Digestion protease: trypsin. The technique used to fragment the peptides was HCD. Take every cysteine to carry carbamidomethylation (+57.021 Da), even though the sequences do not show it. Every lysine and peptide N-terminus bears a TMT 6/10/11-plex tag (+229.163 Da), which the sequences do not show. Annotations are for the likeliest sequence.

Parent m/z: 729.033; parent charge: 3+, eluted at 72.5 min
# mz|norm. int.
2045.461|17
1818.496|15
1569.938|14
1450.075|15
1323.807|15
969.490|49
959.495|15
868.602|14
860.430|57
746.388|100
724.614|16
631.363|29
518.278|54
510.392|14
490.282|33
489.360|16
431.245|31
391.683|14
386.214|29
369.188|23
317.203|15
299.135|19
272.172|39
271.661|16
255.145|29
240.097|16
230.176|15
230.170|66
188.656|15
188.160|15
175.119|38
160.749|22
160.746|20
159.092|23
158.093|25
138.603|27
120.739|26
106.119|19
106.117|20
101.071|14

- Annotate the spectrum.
  y1 at 175.119, y2 at 272.172, y3 at 386.214, y8 at 969.490, b1 at 317.203, b2 at 431.245, b3 at 518.278, b4 at 631.363, b5 at 746.388, b6 at 860.430, b7 at 959.495, y1-NH3 at 158.093, y2-NH3 at 255.145, y3-NH3 at 369.188, a3 at 490.282, int(PSN) at 299.135, Imm-Q at 101.071, Imm-W at 159.092, cleaved tag at 230.170

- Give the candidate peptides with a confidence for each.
  SNSLDNVEQPSNWVNPR
Probability: 0.99